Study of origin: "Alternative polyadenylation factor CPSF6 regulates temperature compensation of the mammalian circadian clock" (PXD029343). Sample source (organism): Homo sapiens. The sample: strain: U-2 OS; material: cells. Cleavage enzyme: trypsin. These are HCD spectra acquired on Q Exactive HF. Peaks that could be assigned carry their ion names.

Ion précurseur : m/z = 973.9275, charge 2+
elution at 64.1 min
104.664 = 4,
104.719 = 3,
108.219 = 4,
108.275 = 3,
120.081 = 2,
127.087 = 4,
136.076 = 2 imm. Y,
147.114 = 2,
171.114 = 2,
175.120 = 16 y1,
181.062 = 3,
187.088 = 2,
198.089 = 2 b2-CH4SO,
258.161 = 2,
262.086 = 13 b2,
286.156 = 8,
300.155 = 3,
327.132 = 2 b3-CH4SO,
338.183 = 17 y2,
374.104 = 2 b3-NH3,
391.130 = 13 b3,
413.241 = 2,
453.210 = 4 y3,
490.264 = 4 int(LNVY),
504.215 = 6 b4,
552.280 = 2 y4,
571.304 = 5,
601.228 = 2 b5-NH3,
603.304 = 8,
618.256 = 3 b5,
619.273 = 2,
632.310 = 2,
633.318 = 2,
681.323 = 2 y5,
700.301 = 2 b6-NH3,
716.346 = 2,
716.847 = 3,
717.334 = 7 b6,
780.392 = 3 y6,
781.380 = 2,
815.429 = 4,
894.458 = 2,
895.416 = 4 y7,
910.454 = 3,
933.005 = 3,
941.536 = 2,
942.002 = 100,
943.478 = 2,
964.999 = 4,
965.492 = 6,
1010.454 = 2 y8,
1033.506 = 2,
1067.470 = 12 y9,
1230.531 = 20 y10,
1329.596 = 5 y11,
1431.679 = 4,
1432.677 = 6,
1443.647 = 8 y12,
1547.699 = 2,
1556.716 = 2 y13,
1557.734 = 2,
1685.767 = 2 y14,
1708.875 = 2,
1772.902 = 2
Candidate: NM[+15.9949]ELNVYGDDVEVDYR
P(correct): 0.99
Modified residues: oxidation on M2; Formula: C82H123N21O32S; Mass error: +2.1 ppm; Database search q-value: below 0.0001; Protein match: GPI-anchor transamidase (PIGK, Q92643); Location: 107-122; Protein's organism: Homo sapiens; Order taken from the database: N1-M2